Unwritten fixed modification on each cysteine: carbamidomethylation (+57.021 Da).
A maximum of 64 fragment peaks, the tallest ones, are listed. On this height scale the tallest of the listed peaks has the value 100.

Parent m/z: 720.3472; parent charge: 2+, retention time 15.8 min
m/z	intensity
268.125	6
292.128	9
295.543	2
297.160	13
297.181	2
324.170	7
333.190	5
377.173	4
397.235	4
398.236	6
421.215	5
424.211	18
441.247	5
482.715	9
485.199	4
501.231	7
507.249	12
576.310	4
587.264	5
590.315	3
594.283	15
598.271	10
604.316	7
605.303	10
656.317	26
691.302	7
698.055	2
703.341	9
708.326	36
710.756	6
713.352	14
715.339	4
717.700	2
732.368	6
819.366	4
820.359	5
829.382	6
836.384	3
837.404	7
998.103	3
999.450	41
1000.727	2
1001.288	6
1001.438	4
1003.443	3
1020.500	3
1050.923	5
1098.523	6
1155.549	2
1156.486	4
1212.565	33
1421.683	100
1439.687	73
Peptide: QVGGVYQNSSSTGR
Conf.: 99%
Alternatives: none found
Precursor error: -0.2 ppm; Explained intensity: 55%; Cleavages seen: 10 of 13; Residues the ladder does not order: T12-R14
Ions assigned: 268.125 [b3-NH3]; 292.128 [int YQ]; 324.170 [b4-H2O]; 333.190 [y3]; 441.247 [b5]; 507.249 [y5]; 594.283 [y6]; 598.271 [y12-NH3++]; 604.316 [b6]; 656.317 [y13++]; 691.302 [y7-NH3]; 708.326 [y7]; 715.339 [b7-NH3]; 732.368 [b7]; 819.366 [y8-NH3]; 829.382 [b8-NH3]; 836.384 [y8]; 999.450 [y9]; 1003.443 [b10-NH3]; 1098.523 [y10]; 1155.549 [y11]; 1212.565 [y12]; 1439.687 [parent]

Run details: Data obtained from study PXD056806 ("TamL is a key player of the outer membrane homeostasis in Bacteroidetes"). Source organism: Flavobacterium johnsoniae. Experimental condition: medium: CYE medium. The digesting enzyme was trypsin. Spectra from timsTOF Pro.